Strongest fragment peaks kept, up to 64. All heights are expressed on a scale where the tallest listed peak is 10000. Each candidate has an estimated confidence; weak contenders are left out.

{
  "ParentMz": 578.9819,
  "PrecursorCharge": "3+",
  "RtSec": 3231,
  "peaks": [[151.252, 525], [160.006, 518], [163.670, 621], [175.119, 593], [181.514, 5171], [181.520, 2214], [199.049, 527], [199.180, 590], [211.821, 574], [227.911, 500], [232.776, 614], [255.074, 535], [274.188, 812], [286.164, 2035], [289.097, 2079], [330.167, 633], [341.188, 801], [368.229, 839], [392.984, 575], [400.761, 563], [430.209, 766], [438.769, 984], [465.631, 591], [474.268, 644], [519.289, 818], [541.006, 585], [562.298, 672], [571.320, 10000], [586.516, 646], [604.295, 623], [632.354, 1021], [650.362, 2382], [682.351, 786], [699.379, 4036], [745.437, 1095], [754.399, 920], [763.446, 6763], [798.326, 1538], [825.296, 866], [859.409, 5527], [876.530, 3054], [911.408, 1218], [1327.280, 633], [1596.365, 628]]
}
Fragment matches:
175.119  y1 +R
274.188  y2 +V
474.268  y4 +AE
571.320  y5 +P
286.164  y5++
699.379  y6 +Q
859.409  y7 +C(cam)
430.209  y7++
650.362  b6
763.446  b7 +L
876.530  b8 +L
438.769  b8++
682.351  y6-NH3
341.188  y6-H2O++
562.298  b5-NH3
632.354  b6-H2O
745.437  b7-H2O
289.097  int. C(cam)Q
Putative peptide: QHSLLALLC(cam)QPAEVR
Estimated probability: 0.99
Mods: carbamidomethylation on C9 | Precursor error: -0.5 ppm | Explained intensity: 65% | Backbone bonds with an ion: 8 of 14 | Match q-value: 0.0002 | Precursor neutral mass: 1733.924 Da | Order taken from the database: Q1-A6, A12-E13

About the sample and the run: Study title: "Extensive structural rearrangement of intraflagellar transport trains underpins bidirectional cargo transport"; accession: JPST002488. The sample was obtained from Chlamydomonas reinhardtii. Recorded for this sample: strain: CC-4422 (dhc1b-3, mt+); genotype: dhc1b-3 temperature-sensitive dynein-2 heavy chain mutant; material: cilia; treatment: 34 °C for 10 hours, in situ DSSO cross-linking; medium: Tris-acetate-phosphate (TAP); extract: DSSO cross-linked peptides, size exclusion chromatography fraction; fraction: SEC C4. Proteins were cut into peptides with trypsin. Instrument of acquisition: Orbitrap Eclipse.